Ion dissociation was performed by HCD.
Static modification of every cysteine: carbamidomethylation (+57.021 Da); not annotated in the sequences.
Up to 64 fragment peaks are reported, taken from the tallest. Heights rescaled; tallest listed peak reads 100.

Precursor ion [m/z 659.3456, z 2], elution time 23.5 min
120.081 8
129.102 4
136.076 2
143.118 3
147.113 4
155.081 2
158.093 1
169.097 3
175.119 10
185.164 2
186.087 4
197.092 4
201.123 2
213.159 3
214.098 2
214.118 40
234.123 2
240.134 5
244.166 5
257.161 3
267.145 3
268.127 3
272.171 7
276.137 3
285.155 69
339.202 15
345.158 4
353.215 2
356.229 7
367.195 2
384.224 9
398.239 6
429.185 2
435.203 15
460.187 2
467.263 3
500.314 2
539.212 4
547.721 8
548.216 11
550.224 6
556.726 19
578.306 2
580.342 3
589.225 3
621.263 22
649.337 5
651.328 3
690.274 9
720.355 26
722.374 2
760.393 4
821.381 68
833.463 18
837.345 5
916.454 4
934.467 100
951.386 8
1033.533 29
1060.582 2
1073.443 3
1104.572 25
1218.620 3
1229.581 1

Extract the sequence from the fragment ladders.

Charge 2+ and m/z 659.3456 put the neutral mass of the precursor at 1316.677 Da.

We read the y series from the C-terminus, starting from water plus a proton (19.018):
y1 175.119: +156.101 = R
y3 435.203: +260.084 = tentatively E + M, order unknown
y4 550.224: +115.021 = D
y5 621.263: +71.039 = A
y7 821.381: +200.118 = tentatively L/I + S, or T + V, order unknown
y8 934.467: +113.086 = L/I
y9 1033.533: +99.066 = V
y10 1104.572: +71.039 = A
y11 1218.620: +114.048 = N
Step from the final y ion to the whole peptide (MH+): 99.06 = V

Beginning at a proton (1.007), read the b ions from the N-terminus:
b2 214.118: +213.111 = tentatively G + R, or N + V, order unknown
b3 285.155: +71.037 = A
b4 384.224: +99.069 = V

What the steps support is VNAVL[200.118 Da]AD[260.084 Da]R; they leave the rest open. Any L could be I.

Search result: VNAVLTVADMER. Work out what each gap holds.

200.118: TV, 200.116 by calculation
260.084: ME, 260.083 by calculation
Whole peptide: calculated 1316.676 Da, measured 1316.677.

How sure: 99%
Assignments:
ion	m/z
y1-NH3	158.09
y1	175.12
int VL-CO	185.16
int NA	186.09
b2-NH3	197.09
int TV	201.12
int VL	213.16
b2	214.12
a3	257.16
b3-H2O	267.15
b3-NH3	268.13
b3	285.16
a4	356.23
b4-NH3	367.20
b4	384.22
int NAVL	398.24
y3	435.20
y4	550.22
b6-H2O	580.34
y5	621.26
y7	821.38
y8-H2O	916.45
y8	934.47
y9	1033.53
y10	1104.57
y11	1218.62